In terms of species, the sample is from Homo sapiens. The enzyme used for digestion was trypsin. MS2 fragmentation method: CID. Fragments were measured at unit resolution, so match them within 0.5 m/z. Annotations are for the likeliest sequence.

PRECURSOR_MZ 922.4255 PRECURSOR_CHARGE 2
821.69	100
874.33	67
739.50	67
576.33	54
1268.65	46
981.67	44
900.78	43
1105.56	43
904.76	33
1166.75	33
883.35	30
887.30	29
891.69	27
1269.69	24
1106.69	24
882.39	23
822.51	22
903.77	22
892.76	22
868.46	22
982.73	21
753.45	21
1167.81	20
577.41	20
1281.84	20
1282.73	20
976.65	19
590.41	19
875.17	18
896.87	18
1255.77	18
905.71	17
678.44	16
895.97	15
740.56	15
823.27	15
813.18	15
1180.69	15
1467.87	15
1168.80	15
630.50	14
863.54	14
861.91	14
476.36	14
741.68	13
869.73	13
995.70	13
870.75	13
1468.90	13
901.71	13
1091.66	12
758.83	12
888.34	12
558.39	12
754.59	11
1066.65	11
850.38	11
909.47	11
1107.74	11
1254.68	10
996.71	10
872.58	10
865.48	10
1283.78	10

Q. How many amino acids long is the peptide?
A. Number of residues: 15.

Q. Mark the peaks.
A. 576.33 (y5), 739.50 (y6 +Y), 868.46 (y7 +E), 981.67 (y8 +L), 1166.75 (y10 +GK), 1281.84 (y11 +D), 1467.87 (y12 +W), 821.69 (y13++ +C(+71.04)), 678.44 (b5), 863.54 (b7 +GK), 976.65 (b8 +L), 1105.56 (b9 +E), 1268.65 (b10 +Y), 558.39 (y5-H2O), 1091.66 (y9-H2O), 577.41 (y5 isotope), 740.56 (y6 isotope), 982.73 (y8 isotope), 1106.69 (b9 isotope), 1167.81 (y10 isotope), 1269.69 (b10 isotope), 1282.73 (y11 isotope), 1468.90 (y12 isotope)

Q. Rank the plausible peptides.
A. TTC(+71.04)WDGKLEYPTC(+57.02)AK, fairly confident, 90%

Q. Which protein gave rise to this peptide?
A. Complement factor H-related protein 1 (CFHR1, Q03591), residues 315 to 329; it is shared, with other genes numbering 1.

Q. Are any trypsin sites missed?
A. No cut occurred after K7, so the count is 1.

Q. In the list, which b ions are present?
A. b5, b7, b8, b9 and b10.